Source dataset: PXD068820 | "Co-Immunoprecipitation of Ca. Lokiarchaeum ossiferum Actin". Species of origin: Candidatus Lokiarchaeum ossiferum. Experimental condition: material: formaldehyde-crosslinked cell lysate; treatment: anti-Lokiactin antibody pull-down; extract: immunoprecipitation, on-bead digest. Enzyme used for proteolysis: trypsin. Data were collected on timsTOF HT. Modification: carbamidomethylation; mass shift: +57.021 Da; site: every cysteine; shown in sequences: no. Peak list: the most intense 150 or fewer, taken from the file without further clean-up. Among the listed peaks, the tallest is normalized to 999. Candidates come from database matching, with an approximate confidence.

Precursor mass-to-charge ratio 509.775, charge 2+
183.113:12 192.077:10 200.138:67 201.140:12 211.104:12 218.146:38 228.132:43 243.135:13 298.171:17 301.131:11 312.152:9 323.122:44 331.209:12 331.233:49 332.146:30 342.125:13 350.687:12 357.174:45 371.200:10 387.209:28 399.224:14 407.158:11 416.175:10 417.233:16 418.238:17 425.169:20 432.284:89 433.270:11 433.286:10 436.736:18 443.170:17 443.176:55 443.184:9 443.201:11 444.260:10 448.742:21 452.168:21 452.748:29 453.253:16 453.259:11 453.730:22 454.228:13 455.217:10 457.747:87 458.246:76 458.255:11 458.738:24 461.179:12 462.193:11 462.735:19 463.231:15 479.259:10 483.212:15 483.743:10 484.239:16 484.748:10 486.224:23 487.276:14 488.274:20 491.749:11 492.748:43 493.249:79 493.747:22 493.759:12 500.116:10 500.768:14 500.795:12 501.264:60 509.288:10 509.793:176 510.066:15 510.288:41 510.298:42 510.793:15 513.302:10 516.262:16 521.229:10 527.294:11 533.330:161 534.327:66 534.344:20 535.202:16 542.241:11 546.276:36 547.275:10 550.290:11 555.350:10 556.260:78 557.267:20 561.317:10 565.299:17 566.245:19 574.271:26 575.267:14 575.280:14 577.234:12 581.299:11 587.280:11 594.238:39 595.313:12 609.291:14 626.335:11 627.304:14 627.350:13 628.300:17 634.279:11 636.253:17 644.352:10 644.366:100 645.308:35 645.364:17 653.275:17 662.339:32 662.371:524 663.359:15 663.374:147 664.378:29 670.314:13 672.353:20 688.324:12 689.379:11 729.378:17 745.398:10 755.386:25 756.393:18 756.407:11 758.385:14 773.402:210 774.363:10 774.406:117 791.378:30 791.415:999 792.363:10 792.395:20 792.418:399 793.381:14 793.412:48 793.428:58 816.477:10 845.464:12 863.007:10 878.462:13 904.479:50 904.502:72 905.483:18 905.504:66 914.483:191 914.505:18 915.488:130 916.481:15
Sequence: NLEETTLAK
Chance of being right: 99%
PTMs: none | Calculated monoisotopic mass: 1017.5342 Da | Explained intensity: 56% | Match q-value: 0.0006 | Protein: Phospholipase D-like domain-containing protein (NEF87_000212, A0ABY6HNF3) | Position in protein: 155-163
Peak labels: y2 218.146, y3 331.233, y4 432.284, y5 533.330, y6 662.371, y7 791.415, y8 904.502, y8^2+ 452.748, b2 228.132, b3 357.174, b4 486.224, b6 688.324, y6-H2O 644.366, y7-H2O 773.402, y7-H2O^2+ 387.209, b2-NH3 211.104, b6-H2O 670.314, a2 200.138, prec-H2O^2+ 500.768, prec-NH3^2+ 501.264, int. LE 243.135, int. ETT 332.146, a2 isotope 201.140, y4 isotope 433.286, y8^2+ isotope 453.253, y6-H2O isotope 645.364, y6 isotope 663.374, y6 2nd isotope 664.378, y7-H2O isotope 774.406, y7 isotope 792.418, y7 2nd isotope 793.428, y8 isotope 905.504